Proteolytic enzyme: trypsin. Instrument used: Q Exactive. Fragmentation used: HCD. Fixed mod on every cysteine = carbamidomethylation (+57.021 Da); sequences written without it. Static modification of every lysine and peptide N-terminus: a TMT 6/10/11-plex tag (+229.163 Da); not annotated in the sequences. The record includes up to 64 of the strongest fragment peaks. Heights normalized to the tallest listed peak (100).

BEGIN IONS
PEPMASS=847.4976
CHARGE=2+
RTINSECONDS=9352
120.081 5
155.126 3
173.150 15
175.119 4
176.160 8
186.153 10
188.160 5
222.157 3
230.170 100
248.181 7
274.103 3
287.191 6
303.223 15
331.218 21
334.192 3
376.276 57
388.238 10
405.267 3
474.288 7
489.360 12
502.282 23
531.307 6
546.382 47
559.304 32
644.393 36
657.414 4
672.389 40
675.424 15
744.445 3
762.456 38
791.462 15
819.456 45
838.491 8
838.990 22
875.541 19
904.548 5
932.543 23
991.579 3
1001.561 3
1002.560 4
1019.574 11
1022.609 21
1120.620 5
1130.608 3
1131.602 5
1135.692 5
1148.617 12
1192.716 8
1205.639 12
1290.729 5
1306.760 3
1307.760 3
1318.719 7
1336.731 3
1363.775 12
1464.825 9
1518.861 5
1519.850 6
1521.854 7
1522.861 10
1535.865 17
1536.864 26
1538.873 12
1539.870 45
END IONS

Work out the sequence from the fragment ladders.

The precursor at m/z 847.4976, charge 2+, has a neutral mass of 1692.981 Da.

Starting from water plus a proton (19.018), the y series reads from the C-terminus:
y1 376.276: +357.258 = K(+229.16)
y2 489.360: +113.084 = L/I
y3 546.382: +57.022 = G
y4 675.424: +129.042 = E
y5 762.456: +87.032 = S
y6 875.541: +113.085 = L/I
y7 1022.609: +147.068 = F
y8 1135.692: +113.083 = L/I
y9 1192.716: +57.024 = G
y10 1306.760: +114.044 = N
y11 1363.775: +57.015 = G
What is left from the last y ion to MH+: 330.21 = T with the terminal +229.16

b ladder (N-terminus first), start = proton (1.007):
b1 331.218: +330.211 = T with the terminal +229.16
b2 388.238: +57.020 = G
b3 502.282: +114.044 = N
b4 559.304: +57.022 = G
b5 672.389: +113.085 = L/I
b6 819.456: +147.067 = F
b7 932.543: +113.087 = L/I
b8 1019.574: +87.031 = S
b9 1148.617: +129.043 = E
b10 1205.639: +57.022 = G
b11 1318.719: +113.080 = L/I
Interval from the last b ion to the full peptide (MH+ less H2O): 357.26 = K(+229.16)

The assignment is TGNGLFLSEGLK, and calculation gives its mass as 1692.982 Da. Telling L from I takes more than these masses.

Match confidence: 99%
Ions assigned:
* 120.081 = immonium F
* 230.170 = tag ion
* 274.103 = internal-SEG
* 303.223 = a1
* 331.218 = b1
* 376.276 = y1
* 388.238 = b2
* 474.288 = a3
* 489.360 = y2
* 502.282 = b3
* 531.307 = a4
* 546.382 = y3
* 559.304 = b4
* 644.393 = a5
* 657.414 = y4-18
* 672.389 = b5
* 675.424 = y4
* 744.445 = y5-18
* 762.456 = y5
* 791.462 = a6
* 819.456 = b6
* 838.491 = prec-18^2+
* 838.990 = prec-17^2+
* 875.541 = y6
* 904.548 = a7
* 932.543 = b7
* 991.579 = a8
* 1001.561 = b8-18
* 1019.574 = b8
* 1022.609 = y7
* 1120.620 = a9
* 1130.608 = b9-18
* 1135.692 = y8
* 1148.617 = b9
* 1192.716 = y9
* 1205.639 = b10
* 1290.729 = a11
* 1306.760 = y10
* 1307.760 = y10 iso1
* 1318.719 = b11
* 1363.775 = y11